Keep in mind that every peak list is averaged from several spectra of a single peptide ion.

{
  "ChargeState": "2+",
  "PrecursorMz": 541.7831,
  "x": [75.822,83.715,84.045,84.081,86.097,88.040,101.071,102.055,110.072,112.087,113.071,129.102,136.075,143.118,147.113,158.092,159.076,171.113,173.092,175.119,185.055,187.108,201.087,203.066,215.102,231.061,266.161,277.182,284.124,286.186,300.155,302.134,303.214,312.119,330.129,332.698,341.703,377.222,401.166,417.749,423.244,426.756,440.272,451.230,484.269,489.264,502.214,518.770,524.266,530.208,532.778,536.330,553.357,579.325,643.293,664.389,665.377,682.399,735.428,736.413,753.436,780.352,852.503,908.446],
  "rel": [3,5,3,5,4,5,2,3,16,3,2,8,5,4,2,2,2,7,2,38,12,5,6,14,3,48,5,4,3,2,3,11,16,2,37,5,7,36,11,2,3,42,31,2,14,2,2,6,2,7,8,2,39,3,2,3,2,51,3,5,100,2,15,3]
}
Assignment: DDVAELHKR - 99%
PTMs: none | Chemical formula: C45H75N15O16 | Theoretical neutral mass: 1081.5516 Da | Share of listed intensity explained: 92% | Cleavages seen: 8 of 8 | Species: Escherichia coli
Explained peaks: 84.05 is Imm-E-18, 84.08 is Imm-K-17, 86.10 is Imm-L/I, 88.04 is a1, 102.06 is Imm-E, 110.07 is Imm-H, 112.09 is Imm-R-17, 143.12 is internal VA-28, 158.09 is y1-17, 171.11 is internal VA, 173.09 is internal AE-28, 175.12 is y1, 187.11 is internal DV-28, 201.09 is internal AE, 203.07 is a2, 215.10 is internal DV, 231.06 is b2, 266.16 is internal HK, 277.18 is y4^2, 286.19 is y2-17, 300.16 is internal VAE, 302.13 is a3, 303.21 is y2, 312.12 is b3-18, 330.13 is b3, 332.70 is y5-18^2, 341.70 is y5^2, 377.22 is y6^2, 401.17 is b4, 417.75 is y7-18^2, 423.24 is y3-17, 426.76 is y7^2, 440.27 is y3, 451.23 is internal AELH, 484.27 is y8^2, 502.21 is a5, 530.21 is b5, 532.78 is precursor-18^2, 536.33 is y4-17, 553.36 is y4, 643.29 is b6, 664.39 is y5-18, 665.38 is y5-17, 682.40 is y5, 735.43 is y6-18, 736.41 is y6-17, 753.44 is y6, 780.35 is b7, 852.50 is y7, 908.45 is b8

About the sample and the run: Taxonomy: Escherichia coli. Dissociation method: HCD.